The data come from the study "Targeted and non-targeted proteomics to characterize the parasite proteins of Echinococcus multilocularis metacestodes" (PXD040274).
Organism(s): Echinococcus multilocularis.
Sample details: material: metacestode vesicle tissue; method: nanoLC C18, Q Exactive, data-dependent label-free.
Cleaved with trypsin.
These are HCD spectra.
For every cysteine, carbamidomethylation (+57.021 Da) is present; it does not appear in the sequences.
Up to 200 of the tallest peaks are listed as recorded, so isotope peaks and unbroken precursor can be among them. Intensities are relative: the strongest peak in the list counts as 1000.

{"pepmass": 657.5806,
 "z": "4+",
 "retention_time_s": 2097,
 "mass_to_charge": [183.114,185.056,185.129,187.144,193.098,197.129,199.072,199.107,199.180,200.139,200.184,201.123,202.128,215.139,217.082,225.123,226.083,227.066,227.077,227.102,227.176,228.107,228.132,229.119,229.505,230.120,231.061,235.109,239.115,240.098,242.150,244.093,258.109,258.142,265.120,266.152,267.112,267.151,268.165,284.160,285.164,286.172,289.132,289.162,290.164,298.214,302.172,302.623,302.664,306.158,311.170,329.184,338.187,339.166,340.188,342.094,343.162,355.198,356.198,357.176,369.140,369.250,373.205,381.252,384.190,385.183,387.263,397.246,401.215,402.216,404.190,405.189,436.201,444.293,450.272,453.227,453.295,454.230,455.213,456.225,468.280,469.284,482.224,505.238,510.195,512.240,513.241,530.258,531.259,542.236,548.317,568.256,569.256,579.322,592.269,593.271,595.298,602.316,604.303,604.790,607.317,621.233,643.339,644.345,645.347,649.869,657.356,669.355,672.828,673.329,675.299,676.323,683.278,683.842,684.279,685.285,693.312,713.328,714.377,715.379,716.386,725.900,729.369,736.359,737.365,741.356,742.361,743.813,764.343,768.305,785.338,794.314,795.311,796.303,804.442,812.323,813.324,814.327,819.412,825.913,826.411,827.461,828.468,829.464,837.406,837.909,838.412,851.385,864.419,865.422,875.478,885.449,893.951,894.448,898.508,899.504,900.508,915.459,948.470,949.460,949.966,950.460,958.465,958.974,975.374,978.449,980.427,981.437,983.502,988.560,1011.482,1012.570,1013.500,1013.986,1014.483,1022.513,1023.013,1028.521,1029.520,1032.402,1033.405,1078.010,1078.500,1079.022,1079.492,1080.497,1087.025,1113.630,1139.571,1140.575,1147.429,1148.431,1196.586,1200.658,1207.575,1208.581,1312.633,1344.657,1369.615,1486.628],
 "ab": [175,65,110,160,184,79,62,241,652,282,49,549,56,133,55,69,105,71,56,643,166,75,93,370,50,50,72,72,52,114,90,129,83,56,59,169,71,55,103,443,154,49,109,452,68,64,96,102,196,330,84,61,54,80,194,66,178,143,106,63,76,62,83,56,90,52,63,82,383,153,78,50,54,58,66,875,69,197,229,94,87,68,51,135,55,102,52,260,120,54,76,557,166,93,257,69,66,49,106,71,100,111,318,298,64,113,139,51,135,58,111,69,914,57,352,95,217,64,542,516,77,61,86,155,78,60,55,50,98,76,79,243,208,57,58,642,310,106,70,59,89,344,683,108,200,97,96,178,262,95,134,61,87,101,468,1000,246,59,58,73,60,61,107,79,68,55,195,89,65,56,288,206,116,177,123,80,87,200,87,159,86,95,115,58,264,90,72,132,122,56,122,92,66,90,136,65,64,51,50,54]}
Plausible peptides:
1) VENLQQELSELHKVESATSTDNR	0.99
Mods: none | Cleavages seen: 18 of 22 | From protein: Nonmuscle myosin II heavy chain (EmuJ_000250300, A0A087W258) | Residues: 910-932 | Taxon: Echinococcus multilocularis | Residues the ladder does not order: V1-E2, L4-Q5, S9-E10, N22-R23
Fragment ions: a2 201.123, y2 289.162, b2 229.119, y10 1079.492, y5 592.269, y6 693.312, y15 2+ 837.406, y9 980.427, b3 343.162, y8 851.385, y18-NH3 2+ 1013.986, y11 1207.575, y12 2+ 672.828, y4 505.238, y18-NH3 2+ iso1 1014.483, y18-H2O 2+ 1013.500, y6-H2O 675.299, y17 2+ 958.465, y11 2+ 604.303, y16 2+ iso1 894.448, y7 764.343, y15 2+ iso1 837.909, y15 2+ iso2 838.412, y19-NH3 2+ 1078.010, y10 iso1 1080.497, y9 iso1 981.437, y16 2+ 893.951, y18 2+ iso1 1023.013, y13 2+ 729.369, int ENL-H2O 339.166, y18 2+ 1022.513, y17 2+ iso1 958.974, y3 404.190, y17-H2O 2+ 949.460, y5 iso1 593.271, y2 iso1 290.164, y11-H2O 2+ 595.298, y11 iso1 1208.581, int ENL 357.176, y16-NH3 2+ 885.449, y17-H2O 2+ iso1 949.966, y12 2+ iso1 673.329, a2 iso1 202.128, y12 1344.657, b2 iso1 230.120
Apparently also in the isolation window: LLQDHEQFKPEIDGYEDDFMR, 4+, precursor 657.05. Ions: b2 227.176, y2 306.158, y3 453.227, y4 568.256, b5 607.317, y5 683.278, b6 736.359, y6 812.323, b7 864.419, y8 1032.402, y9 1147.429